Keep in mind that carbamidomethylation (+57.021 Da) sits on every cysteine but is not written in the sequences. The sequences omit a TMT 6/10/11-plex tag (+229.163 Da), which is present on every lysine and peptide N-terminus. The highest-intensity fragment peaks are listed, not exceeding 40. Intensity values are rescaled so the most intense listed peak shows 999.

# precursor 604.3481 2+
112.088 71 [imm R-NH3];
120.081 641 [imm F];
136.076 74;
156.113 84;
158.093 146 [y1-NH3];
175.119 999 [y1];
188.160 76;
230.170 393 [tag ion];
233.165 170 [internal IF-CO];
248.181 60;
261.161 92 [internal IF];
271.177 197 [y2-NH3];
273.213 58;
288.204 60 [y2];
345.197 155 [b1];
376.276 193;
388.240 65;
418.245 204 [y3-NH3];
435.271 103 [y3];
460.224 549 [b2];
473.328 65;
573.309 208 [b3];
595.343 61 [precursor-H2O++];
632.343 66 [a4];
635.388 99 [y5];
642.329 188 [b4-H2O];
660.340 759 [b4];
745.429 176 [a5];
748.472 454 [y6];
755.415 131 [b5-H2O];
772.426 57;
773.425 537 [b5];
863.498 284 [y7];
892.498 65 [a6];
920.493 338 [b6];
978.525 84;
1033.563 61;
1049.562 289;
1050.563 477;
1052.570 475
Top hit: DDISIFLR, 0.99
Mods: only the fixed ones
Molecular formula: C52[13C]4H91N12[15N]O16
Precursor error: +0.4 ppm
Intensity explained: 77%
Backbone bonds with an ion: 7 of 7
Source protein: Ataxin-10 (Atxn10, Q9ER24)

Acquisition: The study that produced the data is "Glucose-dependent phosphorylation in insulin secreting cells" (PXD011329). The sample is from Rattus norvegicus. Sample details: strain: INS-1E; material: cell lysate; medium: Krebs-Ringer bicarbonate HEPES buffer; multiplexed conditions: high glucose 16.7 mM and low glucose 2.5 mM at 5, 30 and 60 min. Cleavage enzyme: trypsin. Instrument | LTQ Orbitrap Elite.